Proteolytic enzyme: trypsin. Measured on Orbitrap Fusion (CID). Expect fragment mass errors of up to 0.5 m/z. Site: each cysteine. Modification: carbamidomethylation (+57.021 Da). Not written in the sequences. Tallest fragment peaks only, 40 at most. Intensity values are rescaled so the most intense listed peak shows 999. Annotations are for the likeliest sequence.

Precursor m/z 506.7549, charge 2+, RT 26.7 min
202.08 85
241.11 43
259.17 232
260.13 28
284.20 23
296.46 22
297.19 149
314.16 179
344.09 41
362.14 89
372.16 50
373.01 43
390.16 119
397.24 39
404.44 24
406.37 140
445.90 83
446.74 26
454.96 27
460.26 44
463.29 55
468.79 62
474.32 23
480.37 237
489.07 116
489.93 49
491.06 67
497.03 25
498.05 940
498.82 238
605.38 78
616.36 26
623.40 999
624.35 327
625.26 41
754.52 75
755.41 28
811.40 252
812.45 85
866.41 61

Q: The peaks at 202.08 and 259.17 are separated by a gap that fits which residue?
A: Difference 57.09, in line with glycine (G) (residue mass 57.02).

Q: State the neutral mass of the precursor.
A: From (m/z − 1.00728) × 2 we get 1011.495 Da.

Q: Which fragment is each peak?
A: {"623.40": "y5", "498.05": "parent-H2O^2+", "624.35": "y5 13C", "811.40": "y7", "259.17": "b3", "406.37": "y7^2+", "390.16": "b4", "362.14": "a4", "812.45": "y7 13C", "202.08": "b2", "605.38": "y5-H2O", "754.52": "y6", "866.41": "b8", "463.29": "y8^2+", "372.16": "b4-H2O", "241.11": "b3-H2O", "397.24": "y3", "755.41": "y6 13C", "616.36": "b6", "284.20": "y2"}

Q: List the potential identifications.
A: SNGMPELHK
Conf.: high

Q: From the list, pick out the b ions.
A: b2, b3, b4, b6 and b8.